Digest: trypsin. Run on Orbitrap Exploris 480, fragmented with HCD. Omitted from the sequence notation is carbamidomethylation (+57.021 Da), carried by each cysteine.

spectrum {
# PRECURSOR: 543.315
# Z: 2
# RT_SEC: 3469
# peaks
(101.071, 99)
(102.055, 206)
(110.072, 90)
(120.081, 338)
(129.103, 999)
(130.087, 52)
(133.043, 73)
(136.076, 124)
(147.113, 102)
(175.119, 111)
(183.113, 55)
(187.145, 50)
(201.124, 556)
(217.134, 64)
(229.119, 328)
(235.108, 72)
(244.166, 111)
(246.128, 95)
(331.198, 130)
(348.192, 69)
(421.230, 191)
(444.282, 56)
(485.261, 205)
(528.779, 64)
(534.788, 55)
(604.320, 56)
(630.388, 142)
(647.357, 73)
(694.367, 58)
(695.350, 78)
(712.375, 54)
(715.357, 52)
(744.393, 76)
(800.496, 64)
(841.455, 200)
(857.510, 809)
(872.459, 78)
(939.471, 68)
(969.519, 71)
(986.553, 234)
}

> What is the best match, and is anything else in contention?
VEGGLSVISPK
Conf.: almost certain

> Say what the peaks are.
129.103  y1-H2O
857.510  y9
201.124  a2
229.119  b2
986.553  y10
102.055  imm(E)
630.388  y6
331.198  y3
244.166  y2
147.113  y1
969.519  y10-NH3
800.496  y8
444.282  y4
130.087  y1-NH3

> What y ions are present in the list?
y1, y2, y3, y4, y6, y8, y9 and y10.

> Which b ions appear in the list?
b2.

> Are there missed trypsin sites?
None.

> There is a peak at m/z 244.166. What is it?
m/z 244.166 represents y2, namely the last 2 residues (PK), charge 1+.